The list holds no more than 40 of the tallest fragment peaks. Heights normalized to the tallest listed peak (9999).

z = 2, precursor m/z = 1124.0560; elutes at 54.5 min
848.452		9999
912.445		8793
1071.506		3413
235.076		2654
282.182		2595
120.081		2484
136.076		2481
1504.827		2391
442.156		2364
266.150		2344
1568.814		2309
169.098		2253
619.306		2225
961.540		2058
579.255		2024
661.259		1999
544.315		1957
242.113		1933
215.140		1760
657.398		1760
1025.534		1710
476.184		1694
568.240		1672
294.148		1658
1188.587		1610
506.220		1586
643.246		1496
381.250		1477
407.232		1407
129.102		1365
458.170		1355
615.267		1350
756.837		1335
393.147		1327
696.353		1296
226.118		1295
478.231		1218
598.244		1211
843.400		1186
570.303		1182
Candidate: SM[+15.9949]GTTGQPAIVYLPSGTYLM[+15.9949]K
Confidence: 90%
Other possibilities: n/a
Modifications: oxidation on M2 and oxidation on M20
Error: +0.5 ppm
Share of listed intensity explained: 61%
Order not shown by the fragments: S1-M2, G3-T4, T5-Q7, P8-V11, P14-T17, M20-K21
What each peak is: 294.15 is y2+, 407.23 is y3+, 570.30 is y4+, 912.45 is y8+, 1025.53 is y9+, 1188.59 is y10+, 1568.81 is y14+, 235.08 is b2+, 393.15 is b4+, 129.10 is y1-H2O+, 848.45 is y8-CH4SO+, 961.54 is y9-CH4SO+, 476.18 is b5-H2O+, 661.26 is b7-H2O+, 242.11 is internal-PSG, 282.18 is internal-PAI, 381.25 is internal-PAIV, 544.32 is internal-PAIVY, 619.31 is internal-PSGTYL, 657.40 is internal-PAIVYL, 136.08 is immonium Y

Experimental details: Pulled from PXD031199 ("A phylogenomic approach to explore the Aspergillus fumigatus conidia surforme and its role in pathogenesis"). Experimental condition: material: conidial surface peptides (trypsin shaving); medium: potato dextrose agar. Cleavage enzyme: trypsin. The instrument used was Q Exactive HF.